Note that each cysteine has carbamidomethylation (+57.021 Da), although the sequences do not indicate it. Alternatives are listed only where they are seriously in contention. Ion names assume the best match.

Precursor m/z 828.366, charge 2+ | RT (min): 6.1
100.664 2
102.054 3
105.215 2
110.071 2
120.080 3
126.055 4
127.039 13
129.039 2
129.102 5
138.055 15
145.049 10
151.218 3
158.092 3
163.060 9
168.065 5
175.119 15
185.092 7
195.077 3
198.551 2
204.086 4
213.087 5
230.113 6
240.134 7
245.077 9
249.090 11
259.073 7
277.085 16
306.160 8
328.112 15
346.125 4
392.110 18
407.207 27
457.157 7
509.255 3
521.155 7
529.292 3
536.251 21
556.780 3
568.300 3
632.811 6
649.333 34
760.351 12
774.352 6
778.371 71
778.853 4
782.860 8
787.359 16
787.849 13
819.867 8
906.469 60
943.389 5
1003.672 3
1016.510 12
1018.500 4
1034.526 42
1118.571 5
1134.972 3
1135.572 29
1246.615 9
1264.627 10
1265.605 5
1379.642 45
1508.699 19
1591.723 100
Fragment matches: 175.12 y1, 306.16 y2, 407.21 y3, 536.25 y4, 649.33 y5, 778.37 y6, 906.47 y7, 1034.53 y8, 1135.57 y9, 568.30 y9^2, 1264.63 y10, 632.81 y10^2, 1379.64 y11, 1508.70 y12, 277.09 b2, 392.11 b3, 521.16 b4, 158.09 y1-17, 1016.51 y8-18, 509.26 y8-17^2, 1118.57 y9-17, 1246.62 y10-18, 213.09 b2-64, 259.07 b2-18, 328.11 b3-64, 457.16 b4-64, 249.09 a2, 819.87 precursor-17^2, 230.11 int(TQ), 245.08 int(ED), 346.13 int(DET), 102.05 imm(E)
Ranking:
1) M[Oxidation]EDETQKELETMR - 99%
PTMs: oxidation on M1
Chemical formula: C65H110N18O28S2
Bonds covered: 12 of 12

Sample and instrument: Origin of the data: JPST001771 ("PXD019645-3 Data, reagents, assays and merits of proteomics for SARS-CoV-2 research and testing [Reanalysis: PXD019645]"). Sample details: material: cells. The digestion used trypsin. Mass spectrometer: Orbitrap Fusion Lumos.